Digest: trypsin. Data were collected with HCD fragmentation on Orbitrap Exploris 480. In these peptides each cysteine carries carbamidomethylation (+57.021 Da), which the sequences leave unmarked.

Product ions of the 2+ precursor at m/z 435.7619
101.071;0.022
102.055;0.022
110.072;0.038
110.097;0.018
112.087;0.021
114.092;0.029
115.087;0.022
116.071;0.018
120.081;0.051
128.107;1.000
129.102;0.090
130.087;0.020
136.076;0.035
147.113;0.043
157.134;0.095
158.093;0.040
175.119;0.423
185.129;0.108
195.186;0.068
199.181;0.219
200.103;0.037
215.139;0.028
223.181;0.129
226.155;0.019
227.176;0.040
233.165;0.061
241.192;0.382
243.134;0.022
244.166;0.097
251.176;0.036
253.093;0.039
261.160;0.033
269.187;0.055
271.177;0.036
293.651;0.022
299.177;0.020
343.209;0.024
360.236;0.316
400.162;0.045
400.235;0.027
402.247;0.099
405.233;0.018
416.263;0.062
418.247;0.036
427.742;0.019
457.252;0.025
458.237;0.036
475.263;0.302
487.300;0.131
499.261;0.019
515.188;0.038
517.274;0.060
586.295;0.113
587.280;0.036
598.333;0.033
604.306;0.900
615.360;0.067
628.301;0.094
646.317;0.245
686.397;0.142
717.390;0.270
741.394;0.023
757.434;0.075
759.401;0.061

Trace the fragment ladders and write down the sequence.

The neutral mass of the precursor (m/z 435.7619, 2+) is 869.509 Da.

y-ion series, C-terminus onward, starting at 19.018 (water plus a proton):
y1 175.119: +156.101 = R
y(n) 416.263: +241.144 = possibly L/I + Q
y(n) 487.300: +71.037 = A
y(n) 615.360: +128.060 = Q
y(n) 686.397: +71.037 = A
y(n) 757.434: +71.037 = A
Mass difference, last y ion to MH+: 113.08 = L/I

What the steps support is LAAQA[241.144]R; they leave the rest open. L is written for L/I.

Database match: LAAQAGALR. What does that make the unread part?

The gap of 241.144 is GAL, calculated 241.143.
The peptide's calculated mass is 869.508 Da.

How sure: secure
Peaks accounted for: immonium Q = 101.071, immonium R-17 = 112.087, a2 = 157.134, y1-17 = 158.093, y1 = 175.119, b2 = 185.129, y2-17 = 271.177, y4 = 416.263, y5 = 487.300, y6-17 = 598.333, y6 = 615.360, y7 = 686.397, y8 = 757.434